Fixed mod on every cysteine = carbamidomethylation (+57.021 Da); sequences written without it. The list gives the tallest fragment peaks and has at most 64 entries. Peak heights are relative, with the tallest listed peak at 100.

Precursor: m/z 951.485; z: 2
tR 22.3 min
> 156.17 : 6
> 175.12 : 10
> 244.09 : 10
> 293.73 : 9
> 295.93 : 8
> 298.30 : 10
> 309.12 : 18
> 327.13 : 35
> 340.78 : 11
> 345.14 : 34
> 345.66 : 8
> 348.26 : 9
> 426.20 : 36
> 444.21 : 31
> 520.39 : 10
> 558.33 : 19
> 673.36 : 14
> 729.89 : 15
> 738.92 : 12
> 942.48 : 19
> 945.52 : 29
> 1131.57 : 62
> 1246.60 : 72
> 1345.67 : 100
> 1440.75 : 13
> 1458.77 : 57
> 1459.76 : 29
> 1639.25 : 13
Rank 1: ENTVIVDGEGSKDAIQAR, probability 0.99
Modifications: none
Elemental formula: C78H132N24O31
Matched intensity: 80%
Organism: Anaerostipes caccae
Ion assignments:
> 156.17 : 6 unknown
> 175.12 : 10 y1
> 244.09 : 10 b2
> 293.73 : 9 unknown
> 295.93 : 8 unknown
> 298.30 : 10 unknown
> 309.12 : 18 unknown
> 327.13 : 35 b3-H2O
> 340.78 : 11 unknown
> 345.14 : 34 b3
> 345.66 : 8 unknown
> 348.26 : 9 unknown
> 426.20 : 36 b4-H2O
> 444.21 : 31 b4
> 520.39 : 10 unknown
> 558.33 : 19 y5
> 673.36 : 14 y6
> 729.89 : 15 y14++
> 738.92 : 12 unknown
> 942.48 : 19 precursor-H2O++
> 945.52 : 29 y9
> 1131.57 : 62 y11
> 1246.60 : 72 y12
> 1345.67 : 100 y13
> 1440.75 : 13 y14-H2O
> 1458.77 : 57 y14
> 1459.76 : 29 unknown
> 1639.25 : 13 unknown

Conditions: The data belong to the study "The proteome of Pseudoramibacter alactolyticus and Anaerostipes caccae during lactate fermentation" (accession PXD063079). Organisms in this study: Anaerostipes caccae and Pseudoramibacter alactolyticus. Sample conditions: material: cells; time: mid-exponential phase. enzyme=trypsin. Which instrument and fragmentation? Q Exactive and HCD.